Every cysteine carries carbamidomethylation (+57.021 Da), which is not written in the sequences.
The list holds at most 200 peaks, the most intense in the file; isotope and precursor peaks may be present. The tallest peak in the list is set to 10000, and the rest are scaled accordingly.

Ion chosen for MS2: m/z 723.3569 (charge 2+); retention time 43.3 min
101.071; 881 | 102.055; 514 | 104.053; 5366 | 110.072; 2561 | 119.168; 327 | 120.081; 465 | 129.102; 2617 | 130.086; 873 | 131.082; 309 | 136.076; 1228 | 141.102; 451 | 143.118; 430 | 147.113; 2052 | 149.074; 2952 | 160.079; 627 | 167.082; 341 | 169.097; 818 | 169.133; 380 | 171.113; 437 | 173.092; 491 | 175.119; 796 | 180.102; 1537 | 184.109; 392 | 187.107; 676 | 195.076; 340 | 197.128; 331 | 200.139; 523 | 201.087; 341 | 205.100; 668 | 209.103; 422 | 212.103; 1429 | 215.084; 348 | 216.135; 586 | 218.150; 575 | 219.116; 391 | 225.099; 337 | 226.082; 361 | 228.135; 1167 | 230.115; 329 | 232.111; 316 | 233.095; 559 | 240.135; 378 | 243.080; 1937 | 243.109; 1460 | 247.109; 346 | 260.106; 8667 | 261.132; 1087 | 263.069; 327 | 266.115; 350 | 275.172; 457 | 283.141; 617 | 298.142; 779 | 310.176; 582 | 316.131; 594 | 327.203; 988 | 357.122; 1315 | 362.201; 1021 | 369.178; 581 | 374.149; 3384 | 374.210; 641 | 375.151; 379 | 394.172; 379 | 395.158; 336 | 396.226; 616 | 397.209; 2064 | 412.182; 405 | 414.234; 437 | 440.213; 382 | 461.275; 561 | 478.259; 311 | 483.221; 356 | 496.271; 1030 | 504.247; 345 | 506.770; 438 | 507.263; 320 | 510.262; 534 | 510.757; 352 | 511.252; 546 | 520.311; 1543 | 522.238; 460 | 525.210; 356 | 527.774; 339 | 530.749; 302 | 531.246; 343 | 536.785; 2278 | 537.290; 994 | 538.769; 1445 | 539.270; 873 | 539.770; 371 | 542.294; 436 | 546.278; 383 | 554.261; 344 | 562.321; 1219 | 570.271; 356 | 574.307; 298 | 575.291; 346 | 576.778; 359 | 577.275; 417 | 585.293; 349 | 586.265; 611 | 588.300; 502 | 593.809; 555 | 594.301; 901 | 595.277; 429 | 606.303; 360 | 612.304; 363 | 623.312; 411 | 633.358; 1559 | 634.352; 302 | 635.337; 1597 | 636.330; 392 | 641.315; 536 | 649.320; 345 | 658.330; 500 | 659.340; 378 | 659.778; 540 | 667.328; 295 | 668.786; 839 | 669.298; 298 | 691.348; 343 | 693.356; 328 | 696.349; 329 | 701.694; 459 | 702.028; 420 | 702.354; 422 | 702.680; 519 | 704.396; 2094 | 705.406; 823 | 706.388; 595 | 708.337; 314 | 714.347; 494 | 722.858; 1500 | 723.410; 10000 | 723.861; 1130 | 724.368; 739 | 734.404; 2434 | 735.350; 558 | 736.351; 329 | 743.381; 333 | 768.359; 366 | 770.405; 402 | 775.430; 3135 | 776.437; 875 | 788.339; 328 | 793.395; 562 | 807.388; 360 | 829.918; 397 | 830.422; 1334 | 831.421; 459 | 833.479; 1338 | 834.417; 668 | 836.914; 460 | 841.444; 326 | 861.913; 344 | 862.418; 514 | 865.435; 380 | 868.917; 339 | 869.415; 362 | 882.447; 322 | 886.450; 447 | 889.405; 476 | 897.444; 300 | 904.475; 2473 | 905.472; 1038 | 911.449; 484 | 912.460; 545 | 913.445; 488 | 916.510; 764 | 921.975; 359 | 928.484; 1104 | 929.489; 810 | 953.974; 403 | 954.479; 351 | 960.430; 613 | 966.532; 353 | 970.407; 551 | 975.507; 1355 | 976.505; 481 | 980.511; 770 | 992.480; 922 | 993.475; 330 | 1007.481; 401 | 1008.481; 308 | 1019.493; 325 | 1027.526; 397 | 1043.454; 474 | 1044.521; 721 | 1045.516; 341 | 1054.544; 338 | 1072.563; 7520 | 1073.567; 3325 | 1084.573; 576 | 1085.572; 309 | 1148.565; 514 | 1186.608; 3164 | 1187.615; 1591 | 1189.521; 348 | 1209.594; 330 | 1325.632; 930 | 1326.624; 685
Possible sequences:
1. MQNPAEAAATVSGAK, 99%
Modifications: none; Molecular formula: C59H100N18O22S; Cleavages seen: 13 of 14; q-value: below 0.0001; From protein: XRRM domain-containing protein (Esi_0378_0013, D7FZL9); Species: Ectocarpus siliculosus
Annotated peaks:
  260.106 b2
  1072.563 y12
  104.053 imm M
  374.149 b3
  1073.567 y12+i
  1186.608 y13
  775.430 y9
  129.102 y1-H2O
  904.475 y10
  536.785 y12^2
  704.396 y8
  147.113 y1
  243.080 b2-NH3
  1187.615 y13+i
  633.358 y7
  243.109 internal QN
  212.103 internal NP
  975.507 y11
  357.122 b3-NH3
  562.321 y6
  905.472 y10+i
  362.201 y4
  537.290 y12^2+i
  101.071 imm Q
  776.437 y9+i
  130.086 y1-NH3
  169.097 internal PA
  298.142 internal PAE
  187.107 internal VS
  283.141 internal NPA
  369.178 internal PAEA
  218.150 y2
  461.275 y5
  593.809 y13^2
  511.252 internal PAEAAA
  200.139 y2-H2O
  102.055 imm E
  714.347 precursor-H2O^2
  173.092 internal AT
  976.505 y11+i
  275.172 y3
  141.102 internal PA-CO
  412.182 internal NPAE
  184.109 internal NP-CO
  440.213 internal PAEAA
  375.151 b3+i
  525.210 b5-NH3
  585.293 y13-NH3^2
  649.320 y14-NH3^2
  201.087 internal AE
  1054.544 y12-H2O
  232.111 a2

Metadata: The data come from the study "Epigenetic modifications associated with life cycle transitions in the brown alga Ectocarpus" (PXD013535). Organism(s): Ectocarpus siliculosus. Sample conditions: strain: Ec32; material: histones from isolated nuclei; extract: acid-extracted histones, SDS-PAGE gel band, protease digest. Digestion protease: trypsin. Acquisition: HCD on Q Exactive HF-X.